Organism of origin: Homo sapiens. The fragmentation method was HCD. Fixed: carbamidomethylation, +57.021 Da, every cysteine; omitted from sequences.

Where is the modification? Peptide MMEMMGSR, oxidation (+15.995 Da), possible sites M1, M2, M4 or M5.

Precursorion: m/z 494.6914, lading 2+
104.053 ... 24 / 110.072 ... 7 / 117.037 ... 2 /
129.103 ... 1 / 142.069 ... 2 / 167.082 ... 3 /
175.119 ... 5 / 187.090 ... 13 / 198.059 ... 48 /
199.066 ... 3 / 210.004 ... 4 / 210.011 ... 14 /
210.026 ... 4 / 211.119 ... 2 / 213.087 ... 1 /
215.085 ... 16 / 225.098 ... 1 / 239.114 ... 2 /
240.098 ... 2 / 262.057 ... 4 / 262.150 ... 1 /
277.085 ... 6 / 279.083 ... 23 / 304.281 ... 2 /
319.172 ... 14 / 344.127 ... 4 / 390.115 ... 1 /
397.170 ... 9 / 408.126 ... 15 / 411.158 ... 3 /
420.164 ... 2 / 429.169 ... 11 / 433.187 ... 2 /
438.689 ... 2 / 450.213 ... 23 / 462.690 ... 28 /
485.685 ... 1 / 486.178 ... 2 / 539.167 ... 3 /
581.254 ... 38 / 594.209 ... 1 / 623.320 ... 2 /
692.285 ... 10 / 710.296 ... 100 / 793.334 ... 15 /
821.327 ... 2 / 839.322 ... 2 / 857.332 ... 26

Ion evidence (y7++ at 429.169 and y7+ at 857.332) fits M2, not M1. With the modification on M2 there is a fit to b2+ at 279.083, y5+ at 581.254 and y6+ at 710.296; with it on M4 there is not. Supporting ion data: b2+ at 279.083, y5+ at 581.254 and y6+ at 710.296. Fit: M2, not M5. The modification resides on M2; written in full, MM(ox)EMMGSR.

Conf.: 99%
Peaks accounted for:
175.119	y1+
262.150	y2+
319.172	y3+
450.213	y4+
581.254	y5+
710.296	y6+
857.332	y7+
429.169	y7++
279.083	b2+
408.126	b3+
539.167	b4+
433.187	y4-NH3+
692.285	y6-H2O+
793.334	y7-CH4SO+
839.322	y7-H2O+
397.170	y7-CH4SO++
420.164	y7-H2O++
215.085	b2-CH4SO+
344.127	b3-CH4SO+
390.115	b3-H2O+
462.690	prec-CH4SO++
485.685	prec-H2O++
486.178	prec-NH3++
277.085	internal-M(ox)E
104.053	immonium M